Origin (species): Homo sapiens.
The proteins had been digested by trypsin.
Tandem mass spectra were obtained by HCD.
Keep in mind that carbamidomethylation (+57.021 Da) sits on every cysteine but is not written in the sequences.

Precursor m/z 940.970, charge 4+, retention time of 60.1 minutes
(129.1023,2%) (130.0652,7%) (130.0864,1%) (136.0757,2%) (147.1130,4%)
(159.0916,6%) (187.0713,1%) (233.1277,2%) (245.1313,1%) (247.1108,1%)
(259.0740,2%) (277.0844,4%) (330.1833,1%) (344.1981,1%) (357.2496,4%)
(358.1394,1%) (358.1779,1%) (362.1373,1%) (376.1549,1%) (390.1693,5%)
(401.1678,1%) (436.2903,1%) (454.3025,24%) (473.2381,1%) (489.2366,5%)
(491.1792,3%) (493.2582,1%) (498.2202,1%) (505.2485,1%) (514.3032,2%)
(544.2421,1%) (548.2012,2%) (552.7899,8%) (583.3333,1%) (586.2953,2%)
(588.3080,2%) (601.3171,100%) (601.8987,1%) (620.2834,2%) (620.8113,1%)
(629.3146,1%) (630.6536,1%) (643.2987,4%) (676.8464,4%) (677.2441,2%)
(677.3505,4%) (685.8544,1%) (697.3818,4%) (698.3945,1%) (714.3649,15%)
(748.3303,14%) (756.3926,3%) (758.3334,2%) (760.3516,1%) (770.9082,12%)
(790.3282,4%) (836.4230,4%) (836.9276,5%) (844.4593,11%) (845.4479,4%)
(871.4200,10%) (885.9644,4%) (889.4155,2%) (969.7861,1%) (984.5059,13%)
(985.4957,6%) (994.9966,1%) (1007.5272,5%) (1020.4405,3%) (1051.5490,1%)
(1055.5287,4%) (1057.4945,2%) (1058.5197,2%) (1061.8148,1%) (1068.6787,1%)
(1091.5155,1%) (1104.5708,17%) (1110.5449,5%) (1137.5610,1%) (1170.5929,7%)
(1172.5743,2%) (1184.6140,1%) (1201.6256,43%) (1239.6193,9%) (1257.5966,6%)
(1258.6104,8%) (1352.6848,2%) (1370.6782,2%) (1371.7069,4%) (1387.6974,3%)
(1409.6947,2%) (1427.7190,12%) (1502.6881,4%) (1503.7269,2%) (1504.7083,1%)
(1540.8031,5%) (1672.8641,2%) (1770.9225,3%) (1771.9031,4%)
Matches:
- LPYGPEVDIWSLGIMVIEM[+15.9949]VDGEPPYFNEPPLK [highly likely]
Mods: oxidation on M19; Theoretical neutral mass: 3759.8456 Da; Bond coverage: 16 of 32; From protein: Serine/threonine-protein kinase PAK 4 (PAK4, O96013); Protein positions: 490-522; Measured neutral mass: 3759.851 Da; Order not shown by the fragments: L1-V7, S11-G13, M15-V16, I17-D21, G22-E23, N28-E29, P31-L32
Interpreted peaks: y1-H2O 129.1023; y1-NH3 130.0864; imm Y 136.0757; y1 147.1130; imm W 159.0916; internal-GE 187.0713; internal-IM 245.1313; internal-M[+15.9949]V 247.1108; internal-EM[+15.9949]-H2O 259.0740; internal-EM[+15.9949] 277.0844; internal-IMV 344.1981; y3 357.2496; internal-PPY 358.1779; internal-M[+15.9949]VD 362.1373; internal-EM[+15.9949]V 376.1549; internal-IEM[+15.9949] 390.1693; internal-VDGE 401.1678; y4-H2O 436.2903; y4 454.3025; internal-VIEM[+15.9949] 489.2366; internal-EM[+15.9949]VD 491.1792; internal-PPYF 505.2485; internal-PYGPE 544.2421; y9(2+) 552.7899; y10(2+) 601.3171; y6 697.3818; internal-PPYFNE 748.3303; b7 756.3926; y7 844.4593; b8 871.4200; b9 984.5059; y8 1007.5272; y9 1104.5708; b10 1170.5929; y10 1201.6256; b12-H2O 1352.6848; y12 1387.6974; b13-H2O 1409.6947; b13 1427.7190; b14 1540.8031; b16 1770.9225